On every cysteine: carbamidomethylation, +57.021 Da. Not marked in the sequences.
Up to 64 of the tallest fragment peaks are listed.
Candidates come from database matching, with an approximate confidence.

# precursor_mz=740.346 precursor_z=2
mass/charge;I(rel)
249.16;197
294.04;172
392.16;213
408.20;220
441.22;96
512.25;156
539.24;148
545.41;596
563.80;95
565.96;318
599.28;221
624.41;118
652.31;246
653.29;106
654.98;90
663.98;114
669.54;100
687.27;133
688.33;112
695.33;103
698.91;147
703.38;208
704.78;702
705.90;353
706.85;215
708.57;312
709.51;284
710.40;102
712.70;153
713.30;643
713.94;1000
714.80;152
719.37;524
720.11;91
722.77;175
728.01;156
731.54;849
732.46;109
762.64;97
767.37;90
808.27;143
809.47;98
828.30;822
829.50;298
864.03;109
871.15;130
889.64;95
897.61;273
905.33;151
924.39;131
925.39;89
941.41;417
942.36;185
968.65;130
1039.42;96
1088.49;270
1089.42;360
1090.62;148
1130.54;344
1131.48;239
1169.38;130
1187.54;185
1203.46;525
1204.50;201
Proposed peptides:
* LYDFLDNSAM[Oxidation]FK [99%]
Modifications: oxidation on M10; Calculated mass: 1478.6752 Da; Share of listed intensity explained: 42%; Bonds covered: 9 of 11; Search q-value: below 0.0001; Protein: Phosphoserine aminotransferase (serC, A0AAC9W1M2); Protein positions: 276-287; Observed mass: 1478.677 Da
Explained peaks: 731.54 is parent-H2O^2+ | 828.30 is y7 | 713.30 is y6 | 1203.46 is y10 | 941.41 is y8 | 829.50 is y7 iso1 | 1088.49 is y9 | 652.31 is b5 | 599.28 is y5 | 392.16 is b3 | 1204.50 is y10 iso1 | 249.16 is a2 | 942.36 is y8 iso1 | 294.04 is y2 | 512.25 is y4 | 539.24 is b4 | 924.39 is y8-NH3 | 1169.38 is b10-NH3 | 624.41 is a5 | 653.29 is b5 iso1 | 695.33 is y6-H2O | 441.22 is y3 | 1039.42 is b9 | 767.37 is b6 | 925.39 is y8-NH3 iso1

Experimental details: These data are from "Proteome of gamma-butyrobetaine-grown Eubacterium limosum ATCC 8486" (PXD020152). organism=Eubacterium limosum. The sample: strain: ATCC 8486; genome: CP019962.1; material: cells; treatment: gamma-butyrobetaine as growth substrate; dose: 50 mM; medium: defined anaerobic low salt medium. Digestion: trypsin. The instrument used was Orbitrap Fusion. MS2 resolution: low (0.5 m/z tolerance).